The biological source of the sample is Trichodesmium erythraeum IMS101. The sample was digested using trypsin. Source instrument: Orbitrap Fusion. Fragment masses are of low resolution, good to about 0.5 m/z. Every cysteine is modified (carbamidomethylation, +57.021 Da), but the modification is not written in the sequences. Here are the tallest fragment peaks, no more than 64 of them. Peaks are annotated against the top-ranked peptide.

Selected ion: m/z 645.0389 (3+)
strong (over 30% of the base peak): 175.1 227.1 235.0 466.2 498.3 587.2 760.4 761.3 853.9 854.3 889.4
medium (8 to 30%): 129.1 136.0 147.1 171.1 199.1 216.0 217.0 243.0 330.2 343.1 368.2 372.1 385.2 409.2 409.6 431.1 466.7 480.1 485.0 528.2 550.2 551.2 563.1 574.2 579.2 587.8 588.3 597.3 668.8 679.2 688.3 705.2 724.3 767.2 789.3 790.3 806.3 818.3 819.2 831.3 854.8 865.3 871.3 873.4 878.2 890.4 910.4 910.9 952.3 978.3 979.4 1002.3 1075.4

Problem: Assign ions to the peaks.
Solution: 175.1 is y1; 385.2 is y3; 498.3 is y4; 597.3 is y5; 760.4 is y6; 889.4 is y7; 818.3 is y13^2+; 854.3 is y14^2+; 910.9 is y15^2+; 227.1 is b2; 688.3 is b6; 409.2 is b7^2+; 466.2 is b8^2+; 587.2 is b10^2+; 668.8 is b11^2+; 368.2 is y3-NH3; 199.1 is a2; 136.0 is imm(Y); 761.3 is y6 iso1; 890.4 is y7 iso1

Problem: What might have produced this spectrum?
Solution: IIARPHENLEYVLPIR
P(correct): 99%

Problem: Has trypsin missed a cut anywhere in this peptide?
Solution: The peptide contains none.

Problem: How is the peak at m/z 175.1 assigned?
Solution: It is y1 at m/z 175.1: the last residue (R), charge 1+.

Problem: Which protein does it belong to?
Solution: Carboxysome shell protein CcmK (ccmK, Q10XY1), residues 77 to 92.

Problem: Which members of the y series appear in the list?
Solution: y1, y3, y4, y5, y6, y7, y13, y14 and y15.